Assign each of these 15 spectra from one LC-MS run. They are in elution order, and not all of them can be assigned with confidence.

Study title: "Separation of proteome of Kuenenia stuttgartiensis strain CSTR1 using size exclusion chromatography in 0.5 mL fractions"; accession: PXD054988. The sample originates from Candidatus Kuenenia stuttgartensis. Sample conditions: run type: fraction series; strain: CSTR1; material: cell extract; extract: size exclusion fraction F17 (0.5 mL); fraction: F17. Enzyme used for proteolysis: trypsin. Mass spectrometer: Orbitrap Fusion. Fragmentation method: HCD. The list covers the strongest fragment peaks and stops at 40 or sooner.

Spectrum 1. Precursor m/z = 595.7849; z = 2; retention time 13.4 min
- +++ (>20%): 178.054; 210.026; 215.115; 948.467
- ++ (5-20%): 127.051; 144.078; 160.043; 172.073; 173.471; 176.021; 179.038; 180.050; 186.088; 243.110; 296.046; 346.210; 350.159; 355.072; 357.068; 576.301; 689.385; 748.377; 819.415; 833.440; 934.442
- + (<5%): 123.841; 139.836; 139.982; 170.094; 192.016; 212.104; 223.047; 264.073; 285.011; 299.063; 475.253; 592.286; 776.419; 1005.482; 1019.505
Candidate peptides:
  [+57.0215]-NADGSLTEAQK (confidence 90%)
Molecular formula: C47H79N15O21 | Precursor error: -1.9 ppm | Matched intensity: 28% | Residues whose order the peaks leave open: A9-K11
Peak annotations: 144.078 is a1 | 172.073 is b1 | 215.115 is a2 | 243.110 is b2 | 346.210 is y3 | 475.253 is y4 | 576.301 is y5 | 689.385 is y6 | 776.419 is y7 | 833.440 is y8 | 948.467 is y9 | 1019.505 is y10

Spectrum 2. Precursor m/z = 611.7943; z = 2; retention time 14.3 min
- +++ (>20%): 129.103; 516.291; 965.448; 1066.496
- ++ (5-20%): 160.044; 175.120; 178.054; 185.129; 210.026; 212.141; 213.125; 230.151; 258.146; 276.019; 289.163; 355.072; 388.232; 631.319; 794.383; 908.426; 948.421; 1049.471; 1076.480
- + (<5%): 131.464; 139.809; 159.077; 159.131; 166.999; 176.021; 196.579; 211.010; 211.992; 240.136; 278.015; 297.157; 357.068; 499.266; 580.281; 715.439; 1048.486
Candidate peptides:
  [+57.0215]-VTGNYDQVNR (confidence 80%)
  something else (confidence 20%)
Peak annotations: 129.103 is a1 | 159.077 is int TG | 175.120 is y1 | 230.151 is a2 | 240.136 is b2-H2O | 258.146 is b2 | 289.163 is y2 | 297.157 is b3-H2O | 388.232 is y3 | 499.266 is y4-NH3 | 516.291 is y4 | 631.319 is y5 | 794.383 is y6 | 908.426 is y7 | 948.421 is y8-NH3 | 965.448 is y8 | 1049.471 is y9-NH3 | 1066.496 is y9

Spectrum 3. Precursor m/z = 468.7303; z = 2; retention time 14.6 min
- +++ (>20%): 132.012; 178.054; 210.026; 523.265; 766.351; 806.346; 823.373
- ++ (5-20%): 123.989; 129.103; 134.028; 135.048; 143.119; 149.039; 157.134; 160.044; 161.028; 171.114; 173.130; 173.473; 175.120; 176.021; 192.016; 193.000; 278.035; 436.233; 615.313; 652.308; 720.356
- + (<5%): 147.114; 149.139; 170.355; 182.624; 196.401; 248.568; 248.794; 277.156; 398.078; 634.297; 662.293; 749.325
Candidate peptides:
  IGNESNFR (confidence 99%)
Molecular formula: C39H61N13O14 | Precursor error: -0.0 ppm | Matched intensity: 41% | Residues whose order the peaks leave open: N6-F7
Peak annotations: 143.119 is a2 | 171.114 is b2 | 175.120 is y1 | 436.233 is y3 | 523.265 is y4 | 634.297 is y5-H2O | 652.308 is y5 | 749.325 is y6-NH3 | 766.351 is y6 | 806.346 is y7-NH3 | 823.373 is y7

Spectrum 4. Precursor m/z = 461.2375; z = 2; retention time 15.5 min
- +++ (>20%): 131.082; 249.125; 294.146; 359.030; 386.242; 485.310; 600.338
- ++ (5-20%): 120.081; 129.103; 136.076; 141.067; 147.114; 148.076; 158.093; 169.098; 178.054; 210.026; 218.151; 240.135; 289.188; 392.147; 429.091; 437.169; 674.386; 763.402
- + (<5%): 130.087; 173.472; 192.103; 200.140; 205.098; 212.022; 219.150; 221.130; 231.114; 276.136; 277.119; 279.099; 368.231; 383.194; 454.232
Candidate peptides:
  [+57.0215]-TYDVPAAK (confidence 90%)
Molecular formula: C41H64N10O14 | Precursor error: +0.1 ppm | Matched intensity: 69% | Residues whose order the peaks leave open: none
Peak annotations: 129.103 is y1-H2O | 130.087 is y1-NH3 | 131.082 is a1 | 136.076 is imm(Y) | 147.114 is y1 | 169.098 is int PA | 200.140 is y2-H2O | 218.151 is y2 | 240.135 is int PAA | 279.099 is int YD | 289.188 is y3 | 294.146 is a2 | 368.231 is y4-H2O | 383.194 is int DVPA | 386.242 is y4 | 437.169 is b3 | 485.310 is y5 | 600.338 is y6 | 763.402 is y7

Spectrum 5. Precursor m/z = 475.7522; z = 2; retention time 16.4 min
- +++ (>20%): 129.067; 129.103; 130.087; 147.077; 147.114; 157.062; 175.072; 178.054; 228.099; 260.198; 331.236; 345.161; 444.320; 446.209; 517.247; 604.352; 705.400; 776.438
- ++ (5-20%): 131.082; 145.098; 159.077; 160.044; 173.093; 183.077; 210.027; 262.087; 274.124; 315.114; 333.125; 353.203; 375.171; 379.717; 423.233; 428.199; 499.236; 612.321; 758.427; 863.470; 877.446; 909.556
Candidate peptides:
  SSATC[+57.0215]LAIK (confidence 99%)
Molecular formula: C39H71N11O14S | Precursor error: -0.4 ppm | Matched intensity: 84% | Residues whose order the peaks leave open: none
Peak annotations: 129.103 is y1-H2O | 130.087 is y1-NH3 | 131.082 is int SA-CO | 145.098 is int AT-CO | 147.077 is a2 | 147.114 is y1 | 157.062 is b2-H2O | 159.077 is int SA | 173.093 is int AT | 175.072 is b2 | 228.099 is b3-H2O | 260.198 is y2 | 262.087 is int TC[+57.0215] | 274.124 is int C[+57.0215]L | 315.114 is int ATC[+57.0215]-H2O | 331.236 is y3 | 333.125 is int ATC[+57.0215] | 345.161 is int C[+57.0215]LA | 353.203 is y6(2+) | 375.171 is int TC[+57.0215]L | 379.717 is y7-H2O(2+) | 423.233 is y8-H2O(2+) | 444.320 is y4 | 446.209 is int ATC[+57.0215]L | 604.352 is y5 | 705.400 is y6 | 758.427 is y7-H2O | 776.438 is y7 | 863.470 is y8

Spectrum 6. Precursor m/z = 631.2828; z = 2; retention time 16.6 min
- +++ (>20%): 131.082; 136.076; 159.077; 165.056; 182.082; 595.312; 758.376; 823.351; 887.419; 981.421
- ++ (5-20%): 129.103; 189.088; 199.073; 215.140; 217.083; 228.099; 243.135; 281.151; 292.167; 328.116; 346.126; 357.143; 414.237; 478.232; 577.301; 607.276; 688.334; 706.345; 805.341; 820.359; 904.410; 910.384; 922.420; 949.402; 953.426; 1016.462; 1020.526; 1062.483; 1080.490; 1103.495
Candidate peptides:
  ASSEEYKGEVY (confidence 99%)
Molecular formula: C55H80N12O22 | Precursor error: +0.0 ppm | Matched intensity: 71% | Residues whose order the peaks leave open: A1-S2, K7-E9
Peak annotations: 131.082 is a2 | 136.076 is imm(Y) | 159.077 is b2 | 182.082 is y1 | 189.088 is int SE-CO | 199.073 is int SE-H2O | 217.083 is int SE | 228.099 is b3-H2O | 281.151 is y2 | 292.167 is int YK | 328.116 is int SEE-H2O | 346.126 is int SEE | 357.143 is b4-H2O | 414.237 is int KGEV | 478.232 is int EYKG | 577.301 is y5-H2O | 595.312 is y5 | 758.376 is y6 | 887.419 is y7 | 953.426 is a9 | 981.421 is b9 | 1016.462 is y8 | 1062.483 is b10-H2O | 1080.490 is b10 | 1103.495 is y9

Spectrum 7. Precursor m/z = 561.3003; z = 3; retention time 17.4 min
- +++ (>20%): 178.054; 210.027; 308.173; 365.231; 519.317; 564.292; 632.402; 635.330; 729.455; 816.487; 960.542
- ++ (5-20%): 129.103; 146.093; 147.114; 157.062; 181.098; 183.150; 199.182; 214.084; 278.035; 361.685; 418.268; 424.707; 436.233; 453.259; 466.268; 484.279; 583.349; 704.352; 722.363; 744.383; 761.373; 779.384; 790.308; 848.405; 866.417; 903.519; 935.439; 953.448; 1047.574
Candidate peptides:
  [+57.0215]-LHGAQASGSSPITTAVK (confidence 50%)
  LH[+57.0215]GAQASGSSPITTAVK (confidence 25%)
  something else (confidence 25%)
The site of the modification is ambiguous.
Peak annotations for the leading candidate: 129.103 is y1-H2O | 147.114 is y1 | 308.173 is b2 | 361.685 is b7(2+) | 365.231 is y7(2+) | 418.268 is y4 | 424.707 is b9-H2O(2+) | 436.233 is b4 | 484.279 is int PITTA | 519.317 is y5 | 564.292 is b5 | 583.349 is int PITTAV | 632.402 is y6 | 635.330 is b6 | 704.352 is b7-H2O | 722.363 is b7 | 729.455 is y7 | 761.373 is b8-H2O | 779.384 is b8 | 816.487 is y8 | 848.405 is b9-H2O | 866.417 is b9 | 903.519 is y9 | 935.439 is b10-H2O | 953.448 is b10 | 960.542 is y10 | 1047.574 is y11

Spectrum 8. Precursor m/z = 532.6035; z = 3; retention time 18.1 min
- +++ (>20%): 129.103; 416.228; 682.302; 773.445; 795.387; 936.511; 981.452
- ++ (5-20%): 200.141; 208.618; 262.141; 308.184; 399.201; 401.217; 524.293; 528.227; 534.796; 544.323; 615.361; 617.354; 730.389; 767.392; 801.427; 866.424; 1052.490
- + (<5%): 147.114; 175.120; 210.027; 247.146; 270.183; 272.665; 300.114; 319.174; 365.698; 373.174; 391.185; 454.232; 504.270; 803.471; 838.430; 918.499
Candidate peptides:
  C[+39.9949]RVEPGLADAKPGSR (confidence 75%)
  something else (confidence 25%)
Peak annotations: 175.120 is y1 | 200.141 is int AK | 208.618 is y4(2+) | 272.665 is y5(2+) | 300.114 is b2 | 308.184 is y6(2+) | 319.174 is y3 | 365.698 is y7(2+) | 399.201 is y4-NH3 | 401.217 is y8(2+) | 416.228 is y4 | 454.232 is int PGLAD | 528.227 is b4 | 534.796 is y11(2+) | 544.323 is y5 | 615.361 is y6 | 682.302 is b6 | 730.389 is y7 | 767.392 is a7 | 795.387 is b7 | 801.427 is y8 | 838.430 is a8 | 866.424 is b8 | 981.452 is b9 | 1052.490 is b10

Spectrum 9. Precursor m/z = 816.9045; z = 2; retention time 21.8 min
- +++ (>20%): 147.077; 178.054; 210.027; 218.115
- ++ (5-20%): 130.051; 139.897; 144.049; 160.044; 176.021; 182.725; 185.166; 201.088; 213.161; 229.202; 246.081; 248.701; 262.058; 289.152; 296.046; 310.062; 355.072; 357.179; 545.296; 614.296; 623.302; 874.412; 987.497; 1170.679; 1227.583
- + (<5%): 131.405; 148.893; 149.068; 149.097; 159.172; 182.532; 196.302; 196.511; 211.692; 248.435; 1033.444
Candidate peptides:
  IVGC[+57.0215]ATTGNLGNSVAAQ (confidence 90%)
Molecular formula: C66H113N21O25S | Precursor error: +0.4 ppm | Matched intensity: 29% | Residues whose order the peaks leave open: I1-V2, G3-N9, G11-V14
Peak annotations: 130.051 is y1-NH3 | 147.077 is y1 | 185.166 is a2 | 201.088 is y2-NH3 | 213.161 is b2 | 218.115 is y2 | 289.152 is y3 | 874.412 is b9 | 987.497 is b10 | 1227.583 is b13-H2O

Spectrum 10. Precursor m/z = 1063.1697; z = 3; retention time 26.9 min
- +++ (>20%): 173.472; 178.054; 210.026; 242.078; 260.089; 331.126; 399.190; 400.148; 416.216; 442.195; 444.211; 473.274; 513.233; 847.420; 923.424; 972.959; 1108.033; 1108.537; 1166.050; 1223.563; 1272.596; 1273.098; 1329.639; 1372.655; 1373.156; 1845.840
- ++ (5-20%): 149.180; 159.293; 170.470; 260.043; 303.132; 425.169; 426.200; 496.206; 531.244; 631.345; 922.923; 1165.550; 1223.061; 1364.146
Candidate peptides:
  GSDALSIVDDGTLVGEAGYNKYDSEGTPTQK (confidence 90%)
Molecular formula: C135H211N35O54 | Precursor error: +1.0 ppm | Matched intensity: 60% | Residues whose order the peaks leave open: G1-D3, G11-V14, G15-D23, S24-E25, G26-T27, P28-K31
Peak annotations: 242.078 is b3-H2O | 260.089 is b3 | 303.132 is a4 | 331.126 is b4 | 416.216 is a5 | 426.200 is b5-H2O | 444.211 is b5 | 473.274 is y4 | 513.233 is b6-H2O | 531.244 is b6 | 631.345 is y6 | 847.420 is y8 | 922.923 is y17(2+) | 923.424 is y17(2+)+i | 1108.033 is y21(2+) | 1108.537 is y21(2+)+i | 1165.550 is y22(2+) | 1166.050 is y22(2+)+i | 1223.061 is y23(2+) | 1223.563 is y23(2+)+i | 1272.596 is y24(2+) | 1364.146 is y26-NH3(2+) | 1372.655 is y26(2+) | 1373.156 is y26(2+)+i

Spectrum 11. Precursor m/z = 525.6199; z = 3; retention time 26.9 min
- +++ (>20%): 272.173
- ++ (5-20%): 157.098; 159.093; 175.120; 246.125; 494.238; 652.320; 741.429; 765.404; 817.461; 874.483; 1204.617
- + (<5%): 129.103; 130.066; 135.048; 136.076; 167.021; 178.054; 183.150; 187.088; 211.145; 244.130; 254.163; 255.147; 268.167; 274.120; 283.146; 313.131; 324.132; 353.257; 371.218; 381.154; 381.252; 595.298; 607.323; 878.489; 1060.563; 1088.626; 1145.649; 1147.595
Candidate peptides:
  VGSWGPLILGHADPR (confidence 99%)
Molecular formula: C72H111N21O19 | Precursor error: +0.9 ppm | Matched intensity: 69% | Residues whose order the peaks leave open: V1-G2, P6-L7, H11-D13
Peak annotations: 129.103 is a2 | 157.098 is b2 | 159.093 is imm(W) | 175.120 is y1 | 183.150 is int PL-CO | 211.145 is int PL | 244.130 is b3 | 246.125 is int SW-CO | 254.163 is y2-H2O | 255.147 is y2-NH3 | 268.167 is int GPL | 272.173 is y2 | 274.120 is int SW | 324.132 is int HAD | 381.154 is int GHAD | 381.252 is int GPLI | 595.298 is y5 | 652.320 is y6 | 765.404 is y7 | 878.489 is y8 | 1088.626 is y10 | 1145.649 is y11

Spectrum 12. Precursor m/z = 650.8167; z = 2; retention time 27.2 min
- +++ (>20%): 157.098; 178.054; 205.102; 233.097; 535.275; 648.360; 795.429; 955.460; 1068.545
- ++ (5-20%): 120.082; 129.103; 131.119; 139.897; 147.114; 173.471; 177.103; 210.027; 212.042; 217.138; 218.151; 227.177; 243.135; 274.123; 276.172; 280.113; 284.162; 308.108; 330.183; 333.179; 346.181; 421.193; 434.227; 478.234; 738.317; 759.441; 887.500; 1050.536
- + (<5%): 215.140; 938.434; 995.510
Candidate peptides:
  TMLC[+57.0215]FLTTDAK (confidence 99%)
Molecular formula: C56H93N13O18S2 | Precursor error: -1.1 ppm | Matched intensity: 76% | Residues whose order the peaks leave open: T1-M2
Peak annotations: 120.082 is imm(F) | 129.103 is y1-H2O | 147.114 is y1 | 205.102 is a2 | 215.140 is int LT | 218.151 is y2 | 233.097 is b2 | 274.123 is int LC[+57.0215] | 280.113 is int C[+57.0215]F-CO | 308.108 is int C[+57.0215]F | 333.179 is y3 | 346.181 is b3 | 421.193 is int LC[+57.0215]F | 434.227 is y4 | 478.234 is y8(2+) | 535.275 is y5 | 648.360 is y6 | 795.429 is y7 | 938.434 is y8-NH3 | 955.460 is y8 | 1050.536 is y9-H2O | 1068.545 is y9

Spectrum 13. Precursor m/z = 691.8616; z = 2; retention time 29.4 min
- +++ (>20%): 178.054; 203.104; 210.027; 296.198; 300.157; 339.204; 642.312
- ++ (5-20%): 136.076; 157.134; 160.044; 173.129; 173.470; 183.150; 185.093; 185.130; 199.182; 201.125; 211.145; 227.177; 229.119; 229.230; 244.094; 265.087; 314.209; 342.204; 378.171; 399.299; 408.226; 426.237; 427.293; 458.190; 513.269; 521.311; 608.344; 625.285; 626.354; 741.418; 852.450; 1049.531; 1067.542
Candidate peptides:
  ALDVNEPLQSISP (confidence 99%)
Molecular formula: C60H99N15O22 | Precursor error: -0.2 ppm | Matched intensity: 59% | Residues whose order the peaks leave open: A1-L2, V4-N5, P7-L8, Q9-S10, S12-P13
Peak annotations: 157.134 is a2 | 173.129 is int SI-CO | 183.150 is int PL-CO | 185.093 is y2-H2O | 185.130 is b2 | 201.125 is int SI | 203.104 is y2 | 211.145 is int PL | 229.119 is int LD | 244.094 is int NE | 300.157 is b3 | 339.204 is int PLQ | 426.237 is int PLQS | 458.190 is int DVNE | 513.269 is b5 | 625.285 is b6-NH3 | 626.354 is y6-H2O | 642.312 is b6 | 741.418 is y7 | 852.450 is b8 | 1049.531 is b10-H2O | 1067.542 is b10

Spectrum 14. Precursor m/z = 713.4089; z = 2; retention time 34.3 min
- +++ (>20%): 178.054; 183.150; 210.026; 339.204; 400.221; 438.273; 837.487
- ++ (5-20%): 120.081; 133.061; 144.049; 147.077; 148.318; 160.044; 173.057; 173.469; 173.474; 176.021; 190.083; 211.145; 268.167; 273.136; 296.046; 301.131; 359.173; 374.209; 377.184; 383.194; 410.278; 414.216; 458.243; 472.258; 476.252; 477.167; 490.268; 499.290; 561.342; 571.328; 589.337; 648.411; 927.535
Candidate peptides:
  LGFTAVPIQVPIGN (confidence 90%)
Molecular formula: C67H108N16O18 | Precursor error: +0.3 ppm | Matched intensity: 50% | Residues whose order the peaks leave open: L1-A5, P7-Q9, P11-I12
Peak annotations: 120.081 is imm(F) | 133.061 is y1 | 173.057 is y2-NH3 | 190.083 is y2 | 268.167 is int AVP | 339.204 is int PIQ | 377.184 is int GFTA | 383.194 is y4-NH3 | 400.221 is y4 | 438.273 is int VPIQ | 472.258 is b5-H2O | 490.268 is b5 | 499.290 is y5 | 561.342 is a6 | 571.328 is b6-H2O | 589.337 is b6 | 648.411 is int PIQVPI | 837.487 is y8 | 927.535 is b9

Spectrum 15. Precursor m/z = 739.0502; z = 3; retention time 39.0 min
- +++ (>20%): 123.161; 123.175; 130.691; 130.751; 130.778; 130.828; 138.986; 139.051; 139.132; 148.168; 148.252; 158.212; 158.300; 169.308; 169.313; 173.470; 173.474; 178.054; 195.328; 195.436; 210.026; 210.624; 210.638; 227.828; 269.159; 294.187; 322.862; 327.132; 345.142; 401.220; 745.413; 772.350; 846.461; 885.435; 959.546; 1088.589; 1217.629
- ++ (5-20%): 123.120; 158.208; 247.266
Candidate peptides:
  [+57.0215]-GTEIGEQILEEITGEVAEIK (confidence 35%)
  something else (confidence 65%)
Peak annotations: 327.132 is b3-H2O | 345.142 is b3 | 745.413 is y7 | 772.350 is b7 | 846.461 is y8 | 885.435 is b8 | 959.546 is y9 | 1088.589 is y10 | 1217.629 is y11